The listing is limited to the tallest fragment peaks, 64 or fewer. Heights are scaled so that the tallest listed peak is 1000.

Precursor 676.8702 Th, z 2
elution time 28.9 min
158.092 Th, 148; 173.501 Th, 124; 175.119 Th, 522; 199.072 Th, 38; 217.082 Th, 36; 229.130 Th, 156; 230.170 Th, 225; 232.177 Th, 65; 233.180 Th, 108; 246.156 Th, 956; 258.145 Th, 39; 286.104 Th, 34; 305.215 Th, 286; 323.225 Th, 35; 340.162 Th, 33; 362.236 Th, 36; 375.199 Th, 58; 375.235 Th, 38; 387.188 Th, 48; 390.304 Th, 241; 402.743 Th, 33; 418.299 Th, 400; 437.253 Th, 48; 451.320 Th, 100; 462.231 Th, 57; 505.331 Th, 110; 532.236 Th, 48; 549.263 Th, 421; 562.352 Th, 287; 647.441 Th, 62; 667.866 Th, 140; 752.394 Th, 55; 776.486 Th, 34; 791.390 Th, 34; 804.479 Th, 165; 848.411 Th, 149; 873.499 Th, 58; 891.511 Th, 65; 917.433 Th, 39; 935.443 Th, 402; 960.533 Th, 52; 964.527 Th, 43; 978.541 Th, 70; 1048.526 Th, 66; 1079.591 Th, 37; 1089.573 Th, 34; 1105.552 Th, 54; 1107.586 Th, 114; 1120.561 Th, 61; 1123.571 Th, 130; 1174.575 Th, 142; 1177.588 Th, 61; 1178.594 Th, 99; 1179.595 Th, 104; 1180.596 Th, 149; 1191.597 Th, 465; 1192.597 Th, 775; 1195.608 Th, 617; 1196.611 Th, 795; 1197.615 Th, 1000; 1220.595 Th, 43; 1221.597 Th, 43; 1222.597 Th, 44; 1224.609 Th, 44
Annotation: 175.12 y(1), 246.16 y(2), 375.20 y(3), 462.23 y(4), 549.26 y(5), 791.39 y(7), 848.41 y(8), 935.44 y(9), 418.30 b(1), 505.33 b(2), 562.35 b(3), 804.48 b(5), 891.51 b(6), 978.54 b(7), 1107.59 b(8), 158.09 y(1)-NH3, 229.13 y(2)-NH3, 532.24 y(5)-NH3, 917.43 y(9)-H2O, 873.50 b(6)-H2O, 960.53 b(7)-H2O, 1089.57 b(8)-H2O, 390.30 a(1), 776.49 a(5), 1079.59 a(8), 667.87 p-H2O++, 199.07 internal ES-H2O, 217.08 internal ES, 258.15 internal SGL, 387.19 internal SGLE, 305.22 tag ion
Best match: (+304.21)-ISGLESSEAR
Chance of being right: 99%
Precursor mass error: -0.7 ppm; Intensity explained: 48%; Cleavages seen: 8 of 9; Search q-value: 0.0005

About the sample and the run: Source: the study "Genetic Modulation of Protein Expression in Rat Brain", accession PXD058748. The sample material stems from Rattus norvegicus. The sample: material: whole brain. The proteins underwent trypsin digestion. Data were collected with HCD fragmentation on Orbitrap Fusion.